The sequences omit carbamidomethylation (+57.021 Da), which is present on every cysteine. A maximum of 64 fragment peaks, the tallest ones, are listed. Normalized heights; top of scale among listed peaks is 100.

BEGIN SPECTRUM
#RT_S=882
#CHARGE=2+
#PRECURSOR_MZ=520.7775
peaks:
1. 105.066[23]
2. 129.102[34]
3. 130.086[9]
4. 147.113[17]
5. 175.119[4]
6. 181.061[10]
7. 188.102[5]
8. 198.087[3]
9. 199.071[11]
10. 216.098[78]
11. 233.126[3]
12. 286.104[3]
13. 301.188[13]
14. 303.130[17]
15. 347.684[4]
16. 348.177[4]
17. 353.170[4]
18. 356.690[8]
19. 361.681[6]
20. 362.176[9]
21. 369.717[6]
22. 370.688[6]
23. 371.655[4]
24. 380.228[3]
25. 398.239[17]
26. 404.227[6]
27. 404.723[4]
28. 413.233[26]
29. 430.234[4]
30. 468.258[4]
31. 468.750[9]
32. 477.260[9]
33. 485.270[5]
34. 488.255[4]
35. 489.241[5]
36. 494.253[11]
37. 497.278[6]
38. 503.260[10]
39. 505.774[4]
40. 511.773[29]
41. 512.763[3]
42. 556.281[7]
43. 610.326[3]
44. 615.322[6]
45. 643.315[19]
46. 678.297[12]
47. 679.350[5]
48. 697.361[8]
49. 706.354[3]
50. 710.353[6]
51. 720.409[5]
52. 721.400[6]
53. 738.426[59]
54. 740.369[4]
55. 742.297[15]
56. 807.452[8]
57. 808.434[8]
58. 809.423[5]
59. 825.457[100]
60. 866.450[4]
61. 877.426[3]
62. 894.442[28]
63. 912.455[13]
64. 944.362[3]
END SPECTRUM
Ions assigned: y1 at 147.113 | y3 at 301.188 | y4 at 398.239 | y5 at 485.270 | y7 at 738.426 | y7²⁺ at 369.717 | y8 at 825.457 | y8²⁺ at 413.233 | y9²⁺ at 477.260 | b2 at 216.098 | b3 at 303.130 | b5 at 556.281 | b6 at 643.315 | b7 at 740.369 | b7²⁺ at 370.688 | b9 at 894.442 | y1-H2O at 129.102 | y1-NH3 at 130.086 | y4-H2O at 380.228 | y7-H2O at 720.409 | y7-NH3 at 721.400 | y8-H2O at 807.452 | y8-NH3 at 808.434 | y8-H2O²⁺ at 404.227 | y8-NH3²⁺ at 404.723 | y9-H2O²⁺ at 468.258 | y9-NH3²⁺ at 468.750 | b2-H2O at 198.087 | b2-NH3 at 199.071 | b3-NH3 at 286.104 | b7-H2O²⁺ at 361.681 | b7-NH3²⁺ at 362.176 | b9-NH3 at 877.426 | a2 at 188.102 | a6 at 615.322 | a9 at 866.450 | precursor-H2O²⁺ at 511.773
Leading candidate: SQSPRSPPGK (prob. 99%)
Chemical formula: C43H73N15O15 | Monoisotopic mass: 1039.5411 Da | Error: -0.6 ppm | Explained intensity: 76% | Precursor neutral mass: 1039.540 Da

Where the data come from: Conditions of this sample: run type: standard. The peptide ions were fragmented by HCD. The peptides are synthetic standards.